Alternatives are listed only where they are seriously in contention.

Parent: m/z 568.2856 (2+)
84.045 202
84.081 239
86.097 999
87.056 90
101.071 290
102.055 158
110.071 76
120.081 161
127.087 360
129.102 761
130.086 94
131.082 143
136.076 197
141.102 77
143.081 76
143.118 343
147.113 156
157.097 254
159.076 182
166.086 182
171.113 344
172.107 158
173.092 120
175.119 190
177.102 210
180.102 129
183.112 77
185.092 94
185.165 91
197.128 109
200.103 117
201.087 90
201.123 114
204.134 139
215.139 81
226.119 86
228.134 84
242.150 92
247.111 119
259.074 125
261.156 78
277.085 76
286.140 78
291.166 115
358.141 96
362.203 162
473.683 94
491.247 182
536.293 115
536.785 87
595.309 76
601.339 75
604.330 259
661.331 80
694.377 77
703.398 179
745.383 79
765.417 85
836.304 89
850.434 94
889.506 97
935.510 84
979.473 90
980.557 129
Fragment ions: {"y1 +K": 147.113, "y2 +G": 204.134, "y3 +S": 291.166, "y4 +A": 362.203, "y5 +E": 491.247, "y6 +L": 604.330, "y7 +V": 703.398, "y8 +M[Oxidation]": 850.434, "y9 +E": 979.473, "b2 +GV": 157.097, "b3 +E": 286.140, "y1-NH3": 130.086, "a2": 129.102, "imm(E-H2O)": 84.045, "imm(K-NH3)": 84.081, "imm(L/I)": 86.097, "imm(E)": 102.055}
Leading candidate: GVEM[Oxidation]VLEASGK (confident, 99%)
PTMs: oxidation on M4
Chemical formula: C47H82N12O18S
Monoisotopic mass: 1134.5591 Da
Explained intensity: 41%
Measured neutral mass: 1134.557 Da
Residues whose order the peaks leave open: G1-V2

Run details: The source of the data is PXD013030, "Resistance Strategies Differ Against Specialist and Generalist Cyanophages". Sample details: organism: Synechococcus; treatment: cyanophage infection. Proteolysis: trypsin. Fragmentation: HCD; instrument: Q Exactive.